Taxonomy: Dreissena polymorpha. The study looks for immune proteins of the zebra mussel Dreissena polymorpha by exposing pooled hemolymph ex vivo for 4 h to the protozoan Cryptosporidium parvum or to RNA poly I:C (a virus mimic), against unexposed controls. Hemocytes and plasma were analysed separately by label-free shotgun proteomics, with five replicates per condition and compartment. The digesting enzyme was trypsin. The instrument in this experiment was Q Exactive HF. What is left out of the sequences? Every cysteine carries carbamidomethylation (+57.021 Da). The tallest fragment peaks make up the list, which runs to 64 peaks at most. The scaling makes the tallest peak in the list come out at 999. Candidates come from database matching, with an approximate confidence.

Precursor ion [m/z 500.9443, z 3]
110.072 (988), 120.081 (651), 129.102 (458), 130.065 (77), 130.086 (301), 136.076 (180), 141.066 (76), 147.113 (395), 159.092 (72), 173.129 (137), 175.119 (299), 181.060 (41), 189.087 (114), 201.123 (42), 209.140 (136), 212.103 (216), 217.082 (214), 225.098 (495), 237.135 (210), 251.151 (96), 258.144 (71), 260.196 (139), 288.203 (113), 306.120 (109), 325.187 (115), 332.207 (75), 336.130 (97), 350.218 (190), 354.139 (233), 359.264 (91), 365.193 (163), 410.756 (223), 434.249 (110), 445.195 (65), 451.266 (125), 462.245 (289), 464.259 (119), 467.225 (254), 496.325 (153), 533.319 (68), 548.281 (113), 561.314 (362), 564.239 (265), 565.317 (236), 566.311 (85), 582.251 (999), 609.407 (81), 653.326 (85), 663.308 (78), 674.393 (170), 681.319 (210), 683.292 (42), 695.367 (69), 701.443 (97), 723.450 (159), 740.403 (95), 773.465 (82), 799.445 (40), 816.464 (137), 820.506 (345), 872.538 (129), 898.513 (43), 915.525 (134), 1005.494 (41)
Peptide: HSEIDVPNLHVIK
Confidence in the match: almost certain, 99%
Alternative assignments: nothing close
Chemical formula: C67H109N19O20
Cleavages seen: 11 of 12
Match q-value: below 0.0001
Measured neutral mass: 1499.811 Da
Assigned peaks:
- y1, 147.11
- y2, 260.20
- y3, 359.26
- y4, 496.33
- y5, 609.41
- y6, 723.45
- y7, 820.51
- y7²⁺, 410.76
- b2, 225.10
- b3, 354.14
- b4, 467.23
- b5, 582.25
- b6, 681.32
- b9, 1005.49
- y1-H2O, 129.10
- y1-NH3, 130.09
- b3-H2O, 336.13
- b5-H2O, 564.24
- b6-H2O, 663.31
- a6, 653.33
- SE-CO internal, 189.09
- HV-CO internal, 209.14
- PN internal, 212.10
- SE internal, 217.08
- HV internal, 237.14
- LH internal, 251.15
- PNL internal, 325.19
- LHV internal, 350.22
- NLH internal, 365.19
- SEID internal, 445.20
- PNLH internal, 462.25
- NLHV internal, 464.26
- PNLHV internal, 561.31
- PNLHVI internal, 674.39
- imm. H, 110.07